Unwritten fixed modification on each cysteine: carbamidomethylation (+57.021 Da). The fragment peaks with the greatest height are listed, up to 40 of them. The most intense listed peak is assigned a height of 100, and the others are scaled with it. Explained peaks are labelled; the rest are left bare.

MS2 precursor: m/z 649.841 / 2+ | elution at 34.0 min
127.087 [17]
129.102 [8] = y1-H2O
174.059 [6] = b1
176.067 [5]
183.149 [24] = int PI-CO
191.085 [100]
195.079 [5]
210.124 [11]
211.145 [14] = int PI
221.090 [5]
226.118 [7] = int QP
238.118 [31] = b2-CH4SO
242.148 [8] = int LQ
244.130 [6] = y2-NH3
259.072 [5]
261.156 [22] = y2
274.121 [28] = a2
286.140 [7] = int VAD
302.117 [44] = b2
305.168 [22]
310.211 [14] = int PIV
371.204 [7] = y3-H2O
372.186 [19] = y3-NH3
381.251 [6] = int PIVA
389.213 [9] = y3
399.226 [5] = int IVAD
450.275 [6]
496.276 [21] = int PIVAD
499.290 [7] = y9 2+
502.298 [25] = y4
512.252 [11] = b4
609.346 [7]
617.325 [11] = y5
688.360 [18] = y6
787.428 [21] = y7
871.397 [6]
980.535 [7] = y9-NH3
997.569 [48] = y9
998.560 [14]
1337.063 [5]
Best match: (+26.02)-M(+15.99)QPIVADLQNK, probable
PTMs: an acetaldehyde adduct on the N-terminus and oxidation on M1 | Theoretical neutral mass: 1297.6700 Da | Matched intensity: 68% | Measured neutral mass: 1297.667 Da | Order not shown by the fragments: P3-I4, N10-K11

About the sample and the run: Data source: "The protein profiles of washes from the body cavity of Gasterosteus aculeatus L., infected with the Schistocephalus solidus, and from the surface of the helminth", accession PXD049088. The study's record names Gasterosteus aculeatus and Schistocephalus solidus. Sample conditions: setting: wild-caught, freshwater lake. Proteolysis: trypsin. These spectra were measured on Q Exactive HF-X.